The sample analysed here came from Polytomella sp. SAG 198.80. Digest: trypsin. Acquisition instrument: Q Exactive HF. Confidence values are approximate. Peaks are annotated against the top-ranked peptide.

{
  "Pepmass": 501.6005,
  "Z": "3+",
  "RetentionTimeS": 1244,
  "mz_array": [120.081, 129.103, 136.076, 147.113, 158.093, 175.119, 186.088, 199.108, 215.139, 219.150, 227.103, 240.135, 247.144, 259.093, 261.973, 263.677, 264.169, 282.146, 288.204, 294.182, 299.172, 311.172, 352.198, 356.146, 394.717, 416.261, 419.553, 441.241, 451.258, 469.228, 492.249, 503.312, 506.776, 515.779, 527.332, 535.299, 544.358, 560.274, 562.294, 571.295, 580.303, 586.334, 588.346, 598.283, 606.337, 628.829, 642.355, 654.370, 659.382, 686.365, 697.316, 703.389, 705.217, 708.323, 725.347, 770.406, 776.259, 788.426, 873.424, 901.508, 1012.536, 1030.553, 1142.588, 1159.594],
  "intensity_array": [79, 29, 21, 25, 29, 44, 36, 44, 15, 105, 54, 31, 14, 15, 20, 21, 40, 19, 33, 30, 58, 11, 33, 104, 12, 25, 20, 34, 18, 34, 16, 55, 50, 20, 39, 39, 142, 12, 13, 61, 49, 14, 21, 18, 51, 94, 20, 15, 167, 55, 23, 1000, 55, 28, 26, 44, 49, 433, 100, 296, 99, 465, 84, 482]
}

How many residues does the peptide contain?
The peptide is 12 residues long.

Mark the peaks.
175.119 = y1 +R, 288.204 = y2 +L, 544.358 = y4 +QK, 659.382 = y5 +D, 788.426 = y6 +E, 394.717 = y6²⁺, 901.508 = y7 +I, 451.258 = y7²⁺, 1030.553 = y8 +E, 515.779 = y8²⁺, 1159.594 = y9 +E, 580.303 = y9²⁺, 628.829 = y10²⁺ +P, 419.553 = y10³⁺, 247.144 = b2 +FV, 158.093 = y1-NH3, 527.332 = y4-NH3, 264.169 = y4-NH3²⁺, 642.355 = y5-NH3, 1012.536 = y8-H2O, 506.776 = y8-H2O²⁺, 571.295 = y9-H2O²⁺, 219.150 = a2, 199.108 = internal PE-CO, 227.103 = internal PE, 259.093 = internal EE, 356.146 = internal PEE, 469.228 = internal PEEI, 120.081 = immonium F

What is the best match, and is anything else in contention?
FVPEEIEDQKLR
Conf.: very strong, 99%